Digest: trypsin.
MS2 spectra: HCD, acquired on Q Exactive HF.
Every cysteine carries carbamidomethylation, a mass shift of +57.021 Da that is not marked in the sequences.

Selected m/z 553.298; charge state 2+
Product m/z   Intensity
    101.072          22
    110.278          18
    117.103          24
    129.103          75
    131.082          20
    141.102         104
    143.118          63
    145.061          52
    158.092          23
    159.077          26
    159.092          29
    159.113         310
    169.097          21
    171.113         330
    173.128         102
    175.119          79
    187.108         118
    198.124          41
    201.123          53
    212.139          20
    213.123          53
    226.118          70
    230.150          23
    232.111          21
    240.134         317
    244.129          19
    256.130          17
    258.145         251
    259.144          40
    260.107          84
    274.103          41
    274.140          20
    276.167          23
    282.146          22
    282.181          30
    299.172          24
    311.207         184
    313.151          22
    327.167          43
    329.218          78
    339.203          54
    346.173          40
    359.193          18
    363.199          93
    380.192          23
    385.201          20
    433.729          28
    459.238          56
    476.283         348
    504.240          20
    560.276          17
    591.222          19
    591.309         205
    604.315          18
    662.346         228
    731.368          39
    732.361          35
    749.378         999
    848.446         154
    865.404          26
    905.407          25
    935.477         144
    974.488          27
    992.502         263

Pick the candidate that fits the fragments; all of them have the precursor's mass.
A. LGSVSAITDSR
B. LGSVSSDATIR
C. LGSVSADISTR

Answer: C
b and y ions that find a matching peak: 9 for A, 8 for B and 12 for C.

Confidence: firm
Ion assignments:
| m/z | ion |
|---|---|
| 175.119 | y1 |
| 276.167 | y2 |
| 363.199 | y3 |
| 476.283 | y4 |
| 591.309 | y5 |
| 662.346 | y6 |
| 749.378 | y7 |
| 848.446 | y8 |
| 935.477 | y9 |
| 992.502 | y10 |
| 171.113 | b2 |
| 258.145 | b3 |
| 158.092 | y1-NH3 |
| 346.173 | y3-NH3 |
| 731.368 | y7-H2O |
| 459.238 | y9-H2O++ |
| 974.488 | y10-H2O |
| 240.134 | b3-H2O |
| 339.203 | b4-H2O |
| 143.118 | a2 |
| 230.150 | a3 |
| 131.082 | SA-CO internal |
| 145.061 | GS internal |
| 159.077 | SA internal |
| 159.113 | SV-CO internal |
| 169.097 | SV-H2O internal |
| 173.128 | IS-CO internal |
| 187.108 | SV internal |
| 201.123 | IS internal |
| 226.118 | GSV-H2O internal |
| 244.129 | GSV internal |
| 256.130 | SVS-H2O internal |
| 274.103 | SAD internal |
| 274.140 | SVS internal |